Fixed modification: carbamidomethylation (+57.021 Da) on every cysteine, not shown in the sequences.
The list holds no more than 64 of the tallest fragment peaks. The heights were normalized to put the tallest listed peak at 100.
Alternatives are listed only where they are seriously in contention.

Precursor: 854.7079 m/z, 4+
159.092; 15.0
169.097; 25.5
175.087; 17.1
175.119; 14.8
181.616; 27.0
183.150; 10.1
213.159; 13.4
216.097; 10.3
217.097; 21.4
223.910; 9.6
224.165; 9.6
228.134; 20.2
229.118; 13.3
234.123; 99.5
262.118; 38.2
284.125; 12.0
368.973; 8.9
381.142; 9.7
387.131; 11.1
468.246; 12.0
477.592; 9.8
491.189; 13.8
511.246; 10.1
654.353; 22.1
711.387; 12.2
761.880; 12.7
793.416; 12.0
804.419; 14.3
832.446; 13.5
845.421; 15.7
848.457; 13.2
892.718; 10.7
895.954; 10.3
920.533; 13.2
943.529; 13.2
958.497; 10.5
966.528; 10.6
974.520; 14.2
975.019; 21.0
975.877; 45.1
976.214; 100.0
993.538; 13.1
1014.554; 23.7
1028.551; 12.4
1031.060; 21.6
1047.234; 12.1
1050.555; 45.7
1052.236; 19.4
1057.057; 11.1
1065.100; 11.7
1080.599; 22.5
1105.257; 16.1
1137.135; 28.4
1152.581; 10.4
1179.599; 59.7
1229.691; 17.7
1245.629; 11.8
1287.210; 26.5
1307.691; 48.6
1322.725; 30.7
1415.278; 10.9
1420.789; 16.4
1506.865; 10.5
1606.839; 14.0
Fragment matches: 976.21 y27(3+)+i, 234.12 a2, 1179.60 y10, 1307.69 y11, 1050.56 y9, 975.88 y27(3+), 262.12 b2, 1322.73 y24(2+), 1137.14 y20(2+), 1287.21 y23(2+), 169.10 int PA, 1080.60 y19(2+), 654.35 y11(2+), 1031.06 y18(2+), 975.02 y17(2+)+i, 228.13 int IN, 1052.24 y29(3+), 1229.69 y22(2+), 1420.79 y12, 175.12 y1, 974.52 y17(2+), 1606.84 y14, 491.19 b4, 213.16 int IV, 229.12 int ID, 943.53 y26(3+), 993.54 y8, 468.25 int PAIAD, 284.13 int DPA, 793.42 y6
Assignment: NFNDPAIADGKIVIDLIDAIKEGSINYELVR
P(correct): 99%
Mods: none | Error: -0.3 ppm | Share of listed intensity explained: 66%

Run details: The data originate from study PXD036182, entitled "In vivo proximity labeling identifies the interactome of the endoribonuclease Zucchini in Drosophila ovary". The sample under study is from Drosophila melanogaster. The sample: material: ovary; genotype: transgenic Zucchini-TurboID; treatment: bait: Zucchini-TurboID; extract: streptavidin-enriched biotinylated peptides. Proteins were proteolysed with trypsin. MS2 spectra: HCD, acquired on Orbitrap Eclipse.